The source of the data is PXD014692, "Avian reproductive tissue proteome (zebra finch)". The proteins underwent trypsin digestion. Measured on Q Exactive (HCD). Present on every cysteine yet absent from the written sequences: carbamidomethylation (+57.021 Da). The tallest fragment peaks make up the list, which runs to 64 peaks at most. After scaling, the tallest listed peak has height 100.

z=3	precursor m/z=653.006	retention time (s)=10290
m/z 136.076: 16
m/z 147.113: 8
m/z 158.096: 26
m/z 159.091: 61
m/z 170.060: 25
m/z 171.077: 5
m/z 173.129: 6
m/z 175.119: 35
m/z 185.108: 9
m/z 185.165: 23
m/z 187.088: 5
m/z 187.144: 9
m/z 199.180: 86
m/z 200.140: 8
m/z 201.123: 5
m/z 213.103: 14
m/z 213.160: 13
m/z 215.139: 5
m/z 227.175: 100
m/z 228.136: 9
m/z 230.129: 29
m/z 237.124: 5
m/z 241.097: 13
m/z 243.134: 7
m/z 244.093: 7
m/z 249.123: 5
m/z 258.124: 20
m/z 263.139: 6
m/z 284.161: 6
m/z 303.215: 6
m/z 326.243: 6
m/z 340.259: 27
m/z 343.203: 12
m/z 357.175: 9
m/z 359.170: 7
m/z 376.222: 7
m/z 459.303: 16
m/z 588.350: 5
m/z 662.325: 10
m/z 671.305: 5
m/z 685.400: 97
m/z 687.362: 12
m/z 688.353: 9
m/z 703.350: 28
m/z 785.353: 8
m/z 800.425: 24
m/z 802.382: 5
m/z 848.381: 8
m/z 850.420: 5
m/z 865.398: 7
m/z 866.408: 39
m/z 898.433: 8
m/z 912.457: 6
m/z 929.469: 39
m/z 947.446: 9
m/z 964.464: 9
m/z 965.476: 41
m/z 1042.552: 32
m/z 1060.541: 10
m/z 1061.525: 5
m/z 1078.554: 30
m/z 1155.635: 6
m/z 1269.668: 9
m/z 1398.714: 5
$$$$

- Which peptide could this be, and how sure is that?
  WATSLENLLEDPEGVKR (confidence 99%)

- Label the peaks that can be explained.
  175.119 -> y1, 303.215 -> y2, 459.303 -> y4, 588.350 -> y5, 685.400 -> y6, 343.203 -> y6^2+, 800.425 -> y7, 929.469 -> y8, 1042.552 -> y9, 1155.635 -> y10, 1269.668 -> y11, 1398.714 -> y12, 258.124 -> b2, 359.170 -> b3, 785.353 -> b7-17, 898.433 -> b8-17, 230.129 -> a2, 357.175 -> int(LEN), 159.091 -> immonium W

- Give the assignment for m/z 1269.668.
  Ion y11 is the peak at m/z 1269.668: the last 11 residues (NLLEDPEGVKR), charge 1+.

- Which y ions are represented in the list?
  y1, y2, y4, y5, y6, y7, y8, y9, y10, y11 and y12.

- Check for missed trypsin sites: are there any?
  Yes: after K16 (1 in all).